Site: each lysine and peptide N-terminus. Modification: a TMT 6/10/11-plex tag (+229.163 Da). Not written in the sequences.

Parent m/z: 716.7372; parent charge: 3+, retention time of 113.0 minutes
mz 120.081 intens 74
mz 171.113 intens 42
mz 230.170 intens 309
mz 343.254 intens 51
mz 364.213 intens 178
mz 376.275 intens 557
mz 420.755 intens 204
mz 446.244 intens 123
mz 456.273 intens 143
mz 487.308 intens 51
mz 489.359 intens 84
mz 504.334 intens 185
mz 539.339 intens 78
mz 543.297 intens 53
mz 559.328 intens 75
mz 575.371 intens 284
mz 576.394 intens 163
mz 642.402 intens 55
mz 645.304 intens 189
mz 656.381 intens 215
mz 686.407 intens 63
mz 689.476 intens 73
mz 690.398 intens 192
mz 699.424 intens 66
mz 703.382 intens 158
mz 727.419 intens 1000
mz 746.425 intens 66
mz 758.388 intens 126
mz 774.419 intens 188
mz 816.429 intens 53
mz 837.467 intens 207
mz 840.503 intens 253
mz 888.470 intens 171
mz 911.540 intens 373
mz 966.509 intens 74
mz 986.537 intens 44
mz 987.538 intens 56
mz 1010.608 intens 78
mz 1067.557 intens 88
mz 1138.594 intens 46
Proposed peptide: SEPLAIAVATEFDAQK [high, 99%]
Modified residues: only the fixed ones
Chemical formula: C91[13C]8H160N20[15N]2O30
Error: +0.8 ppm
Explained intensity: 66%
Bonds covered: 14 of 15
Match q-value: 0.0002
Assignments: 120.081 (immonium F) | 171.113 (AV internal) | 230.170 (tag ion) | 376.275 (y1) | 446.244 (b2) | 487.308 (y2-NH3) | 504.334 (y2) | 543.297 (b3) | 575.371 (y3) | 656.381 (b4) | 690.398 (y4) | 699.424 (a5) | 727.419 (b5) | 837.467 (y5) | 840.503 (b6) | 911.540 (b7) | 966.509 (y6) | 1010.608 (b8) | 1067.557 (y7) | 1138.594 (y8)

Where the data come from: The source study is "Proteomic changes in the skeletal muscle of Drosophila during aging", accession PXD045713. Taxon: Drosophila melanogaster. Sample details: run type: fraction series; strain: w1118; material: thorax (skeletal muscle), male; mixed conditions: age 1 week and 8 weeks; fraction: 15. Digest: trypsin. Fragment spectra were generated by HCD and measured on Orbitrap Fusion.